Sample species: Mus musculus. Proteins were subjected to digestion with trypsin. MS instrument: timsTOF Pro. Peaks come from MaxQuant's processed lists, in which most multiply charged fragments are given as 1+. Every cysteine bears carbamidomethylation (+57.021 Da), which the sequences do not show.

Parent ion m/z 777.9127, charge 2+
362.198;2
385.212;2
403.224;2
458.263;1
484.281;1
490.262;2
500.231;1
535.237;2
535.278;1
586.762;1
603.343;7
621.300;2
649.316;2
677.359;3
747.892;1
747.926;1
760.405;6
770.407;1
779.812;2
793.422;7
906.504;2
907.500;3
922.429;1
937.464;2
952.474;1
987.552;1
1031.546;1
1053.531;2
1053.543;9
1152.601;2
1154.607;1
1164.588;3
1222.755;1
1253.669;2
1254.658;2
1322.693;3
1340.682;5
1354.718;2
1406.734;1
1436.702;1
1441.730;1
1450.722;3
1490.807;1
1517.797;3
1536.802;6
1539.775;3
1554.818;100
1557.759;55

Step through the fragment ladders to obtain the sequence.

Precursor neutral mass is 1553.811 Da (m/z 777.9127, charge state 2+).

Series: y; read from: C-terminus; start: water plus a proton (19.018):
y? 362.198: +343.180 = an unassigned stretch
y? 490.262: +128.064 = Q
y? 603.343: +113.081 = L/I
y? 793.422: +190.079 = W(+3.99)
y? 906.504: +113.082 = L/I
y? 1053.543: +147.039 = M(+15.99)
y? 1152.601: +99.058 = V
y? 1340.682: +188.081 = a gap, perhaps G + M, or S + T
y? 1441.730: +101.048 = T
Gap from the last y ion to MH+: 113.09 = L/I

The b-ion series, read from the N-terminus, with a start of 1.007 (one proton):
b? 403.224: +402.217 = an unassigned stretch
b? 649.316: +246.092 = a gap, perhaps M(+15.99) + V
b? 952.474: +303.158 = a gap, perhaps F + R

From these steps alone: LT[gap 188.081]VM[Oxidation]LW[Trp->Kynurenin]LQ[gap 343.180]. Each L may be isoleucine.

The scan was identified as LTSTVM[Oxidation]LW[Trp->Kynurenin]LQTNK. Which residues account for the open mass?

188.081 = ST (calculated 188.080)
343.180 = TNK (calculated 343.186)
Calculated mass 1553.812 Da; observed 1553.811 Da.

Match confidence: 90%
Interpreted peaks: 1554.818 = p | 1053.543 = y8 | 603.343 = y5 | 793.422 = y6 | 1340.682 = y11 | 1322.693 = y11-H2O | 362.198 = y3 | 385.212 = b4-H2O | 403.224 = b4 | 1152.601 = y9 | 1253.669 = y10 | 490.262 = y4 | 906.504 = y7 | 649.316 = b6 | 484.281 = b5-H2O | 952.474 = b8 | 1441.730 = y12